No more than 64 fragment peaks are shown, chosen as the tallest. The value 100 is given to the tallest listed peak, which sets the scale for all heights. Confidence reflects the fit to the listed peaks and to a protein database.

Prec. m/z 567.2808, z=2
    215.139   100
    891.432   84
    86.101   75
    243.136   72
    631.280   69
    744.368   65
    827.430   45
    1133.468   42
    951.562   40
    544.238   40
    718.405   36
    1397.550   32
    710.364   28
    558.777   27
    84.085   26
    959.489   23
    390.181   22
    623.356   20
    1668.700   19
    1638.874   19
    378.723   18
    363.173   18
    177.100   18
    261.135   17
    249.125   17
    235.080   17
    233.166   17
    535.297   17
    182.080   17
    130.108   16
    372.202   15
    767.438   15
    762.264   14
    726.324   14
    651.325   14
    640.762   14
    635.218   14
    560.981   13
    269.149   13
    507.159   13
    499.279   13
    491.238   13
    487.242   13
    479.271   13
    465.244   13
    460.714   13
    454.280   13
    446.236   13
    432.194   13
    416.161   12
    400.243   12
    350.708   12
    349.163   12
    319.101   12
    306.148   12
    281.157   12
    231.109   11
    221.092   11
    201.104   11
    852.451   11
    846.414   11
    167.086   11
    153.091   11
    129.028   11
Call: IEFISKM(ox)SY
Confidence in the match: near certain
Modified residues: oxidation on M7; Molecular formula: C52H80N10O16S; Calculated monoisotopic mass: 1132.5474 Da; Precursor mass error: -0.4 ppm; Intensity explained: 39%; Cleavages seen: 6 of 8; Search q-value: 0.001; From protein: Serine/threonine-protein kinase LATS1 (LATS1, O95835); Measured neutral mass: 1132.547 Da
Peaks accounted for: a2 215.139, y7 891.432, b2 243.136, y5 631.280, y6 744.368, y7-CH4SO 827.430, y4 544.238, b6 718.405, parent-NH3++ 558.777, SKM(ox) internal 363.173, y1 182.080, b6-H2O++ 350.708

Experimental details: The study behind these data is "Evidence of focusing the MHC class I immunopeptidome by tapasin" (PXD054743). Organism: Homo sapiens. Sample details: strain: LCL 721.220; material: B-lymphoblast cell line; genotype: HLA-B*44:05 W147A mutant with tapasin; extract: MHC class I immunoaffinity purified peptides, acid eluted; fraction: 1. Note that the peptides were measured with no protease digestion. For these measurements the instrument was TripleTOF 5600.